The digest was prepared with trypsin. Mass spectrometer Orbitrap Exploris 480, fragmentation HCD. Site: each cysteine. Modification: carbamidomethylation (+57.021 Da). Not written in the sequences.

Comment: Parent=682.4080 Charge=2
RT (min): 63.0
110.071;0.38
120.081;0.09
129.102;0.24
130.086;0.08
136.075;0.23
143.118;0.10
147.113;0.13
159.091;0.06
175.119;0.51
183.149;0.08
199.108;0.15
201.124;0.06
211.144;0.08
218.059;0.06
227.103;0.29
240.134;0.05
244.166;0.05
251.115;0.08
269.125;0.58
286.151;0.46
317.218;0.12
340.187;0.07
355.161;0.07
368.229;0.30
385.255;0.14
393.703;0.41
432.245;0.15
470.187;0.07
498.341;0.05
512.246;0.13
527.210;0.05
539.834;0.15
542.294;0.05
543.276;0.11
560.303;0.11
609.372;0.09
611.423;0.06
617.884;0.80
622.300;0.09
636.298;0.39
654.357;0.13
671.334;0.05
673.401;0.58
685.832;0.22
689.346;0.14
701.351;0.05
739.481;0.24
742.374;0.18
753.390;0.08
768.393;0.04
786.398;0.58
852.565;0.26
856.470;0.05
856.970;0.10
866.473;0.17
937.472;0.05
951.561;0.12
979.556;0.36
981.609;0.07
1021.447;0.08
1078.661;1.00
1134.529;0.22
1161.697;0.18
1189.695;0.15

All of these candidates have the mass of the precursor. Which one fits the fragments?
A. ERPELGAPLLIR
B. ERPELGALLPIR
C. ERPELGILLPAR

Best fit: B

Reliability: 0.99
Peak identities:
175.119 y1
385.255 y3
498.341 y4
611.423 y5
739.481 y7
852.565 y8
981.609 y9
1078.661 y10
539.834 y10^2
617.884 y11^2
286.151 b2
512.246 b4
753.390 b7
866.473 b8
979.556 b9
1189.695 b11
368.229 y3-NH3
609.372 y11-NH3^2
269.125 b2-NH3
951.561 a9
1161.697 a11
673.401 prec-H2O^2
183.149 LP-CO internal
199.108 PE-CO internal
211.144 LP internal
227.103 PE internal
340.187 PEL internal